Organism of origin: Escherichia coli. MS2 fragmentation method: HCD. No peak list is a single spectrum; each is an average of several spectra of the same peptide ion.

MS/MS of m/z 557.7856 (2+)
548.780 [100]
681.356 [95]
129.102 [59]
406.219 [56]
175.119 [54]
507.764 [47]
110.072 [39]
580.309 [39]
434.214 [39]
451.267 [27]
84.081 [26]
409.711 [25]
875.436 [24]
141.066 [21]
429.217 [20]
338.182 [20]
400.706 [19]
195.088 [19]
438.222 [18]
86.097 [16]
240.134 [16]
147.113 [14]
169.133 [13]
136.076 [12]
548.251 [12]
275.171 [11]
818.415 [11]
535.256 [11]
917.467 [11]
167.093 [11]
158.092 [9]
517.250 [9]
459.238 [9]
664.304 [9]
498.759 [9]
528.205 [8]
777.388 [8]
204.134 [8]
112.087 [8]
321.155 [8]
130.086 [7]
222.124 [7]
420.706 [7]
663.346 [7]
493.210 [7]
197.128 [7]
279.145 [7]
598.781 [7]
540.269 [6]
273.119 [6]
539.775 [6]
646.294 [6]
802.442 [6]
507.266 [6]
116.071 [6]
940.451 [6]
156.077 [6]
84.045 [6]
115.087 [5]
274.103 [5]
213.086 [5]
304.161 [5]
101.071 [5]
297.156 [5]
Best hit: Q(-17.03)KGHTELYR (confidence 0.99)
Formula: C49H75N15O15 | Monoisotopic mass: 1113.5567 Da | Bonds covered: 7 of 8 | Protein match: Nitrogen regulatory protein P-II 1 (glnB, P0A9Z1) | Position in protein: 39-47 | Protein's organism: Escherichia coli
Ions assigned: 84.045 [a1]; 84.081 [imm(K-NH3)]; 86.097 [imm(L/I)]; 110.072 [imm(H)]; 112.087 [imm(R-NH3)]; 136.076 [imm(Y)]; 158.092 [y1-NH3]; 167.093 [int(GH-CO)]; 175.119 [y1]; 195.088 [int(GH)]; 222.124 [b2-H2O]; 240.134 [b2]; 279.145 [b3-H2O]; 297.156 [b3]; 321.155 [y2-NH3]; 338.182 [y2]; 400.706 [y6-H2O(2+)]; 406.219 [a4]; 409.711 [y6(2+)]; 429.217 [y7-H2O(2+)]; 434.214 [b4]; 438.222 [y7(2+)]; 451.267 [y3]; 507.266 [a5]; 517.250 [b5-H2O]; 535.256 [b5]; 548.780 [parent-H2O(2+)]; 580.309 [y4]; 646.294 [b6-H2O]; 663.346 [y5-H2O]; 664.304 [b6]; 681.356 [y5]; 777.388 [b7]; 818.415 [y6]; 875.436 [y7]; 940.451 [b8]